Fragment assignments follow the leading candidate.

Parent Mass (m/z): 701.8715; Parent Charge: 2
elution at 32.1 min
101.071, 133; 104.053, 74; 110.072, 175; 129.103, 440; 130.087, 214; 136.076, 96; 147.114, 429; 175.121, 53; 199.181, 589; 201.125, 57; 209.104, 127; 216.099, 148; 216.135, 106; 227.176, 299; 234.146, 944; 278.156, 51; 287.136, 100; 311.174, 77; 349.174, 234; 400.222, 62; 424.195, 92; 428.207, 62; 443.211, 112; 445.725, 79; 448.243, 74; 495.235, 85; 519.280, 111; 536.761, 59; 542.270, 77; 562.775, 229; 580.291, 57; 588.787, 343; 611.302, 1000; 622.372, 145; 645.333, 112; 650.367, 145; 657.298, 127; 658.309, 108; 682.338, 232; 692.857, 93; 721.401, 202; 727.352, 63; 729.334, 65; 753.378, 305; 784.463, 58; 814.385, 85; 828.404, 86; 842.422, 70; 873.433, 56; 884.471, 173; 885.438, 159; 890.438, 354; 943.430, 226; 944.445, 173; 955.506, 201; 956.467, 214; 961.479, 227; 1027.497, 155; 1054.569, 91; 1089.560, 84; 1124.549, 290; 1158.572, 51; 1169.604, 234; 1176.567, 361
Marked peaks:
y1+ +K 147.114
y2+ +S 234.146
y3+ +D 349.174
y4+ +V 448.243
y5+ +A 519.280
y6+ +Y 682.338
y7+ +A 753.378
y8+ +H 890.438
y8++ 445.725
y9+ +A 961.479
y11+ +SQ 1176.567
y11++ 588.787
y12++ +L 645.333
b2+ +LL 227.176
b6+ 650.367
b7+ +A 721.401
b8+ +Y 884.471
b9+ +A 955.506
b10+ +V 1054.569
b11+ +D 1169.604
y1-H2O+ 129.103
y1-NH3+ 130.087
y2-H2O+ 216.135
y9-NH3+ 944.445
y10-NH3++ 536.761
y11-H2O+ 1158.572
a2+ 199.181
a6+ 622.372
p-H2O++ 692.857
LS internal 201.125
AH internal 209.104
SQ internal 216.099
SQA internal 287.136
LSQA internal 400.222
SQAH internal 424.195
Imm-Q 101.071
Imm-H 110.072
Imm-Y 136.076
Call: LLSQAHAYAVDSK
Assignment confidence: 99%
Formula: C62H99N17O20 | Theoretical neutral mass: 1401.7252 Da | Share of listed intensity explained: 68% | Observed mass: 1401.728 Da | Order taken from the database: S3-Q4

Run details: In terms of species, the sample is from Saccharomyces cerevisiae. Conditions of this sample: material: mitochondria; genotype: wild type; method: Orbitrap Exploris 480, DDA positive mode. Peptides were produced with trypsin as the protease. Fragment ions were generated by HCD.